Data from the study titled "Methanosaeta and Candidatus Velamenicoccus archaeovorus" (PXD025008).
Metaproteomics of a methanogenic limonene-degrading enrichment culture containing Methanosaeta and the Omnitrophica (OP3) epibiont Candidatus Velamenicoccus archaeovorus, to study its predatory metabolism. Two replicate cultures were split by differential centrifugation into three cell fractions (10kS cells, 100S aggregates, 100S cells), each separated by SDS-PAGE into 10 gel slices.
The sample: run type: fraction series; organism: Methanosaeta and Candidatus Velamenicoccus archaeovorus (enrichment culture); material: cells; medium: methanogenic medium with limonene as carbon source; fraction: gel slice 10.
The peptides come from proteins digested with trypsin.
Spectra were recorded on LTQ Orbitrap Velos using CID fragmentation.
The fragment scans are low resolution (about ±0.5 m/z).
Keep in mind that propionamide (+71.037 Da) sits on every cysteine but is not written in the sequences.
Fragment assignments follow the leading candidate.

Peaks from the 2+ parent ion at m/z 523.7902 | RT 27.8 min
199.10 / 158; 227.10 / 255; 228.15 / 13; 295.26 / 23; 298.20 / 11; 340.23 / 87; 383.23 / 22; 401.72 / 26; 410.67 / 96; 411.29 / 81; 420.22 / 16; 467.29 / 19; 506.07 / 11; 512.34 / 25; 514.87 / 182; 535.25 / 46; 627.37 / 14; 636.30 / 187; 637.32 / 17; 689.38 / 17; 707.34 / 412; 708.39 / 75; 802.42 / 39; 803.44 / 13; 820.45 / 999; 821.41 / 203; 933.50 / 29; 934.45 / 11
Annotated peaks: 420.22: y4, 535.25: y5, 636.30: y6, 707.34: y7, 820.45: y8, 410.67: y8²⁺, 933.50: y9, 227.10: b2, 340.23: b3, 411.29: b4, 512.34: b5, 627.37: b6, 802.42: y8-H2O, 401.72: y8-H2O²⁺, 199.10: a2, 383.23: a4, 514.87: precursor-H2O²⁺, 637.32: y6 M+1, 708.39: y7 M+1, 821.41: y8 M+1, 934.45: y9 M+1
Best candidate: ILIATDGSEK [near certain]
Elemental formula: C45H79N11O17 | Mass error: +0.3 ppm | Share of listed intensity explained: 97% | Bond coverage: 6 of 9 | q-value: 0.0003 | Measured neutral mass: 1045.566 Da | Residues the ladder does not order: G7-K10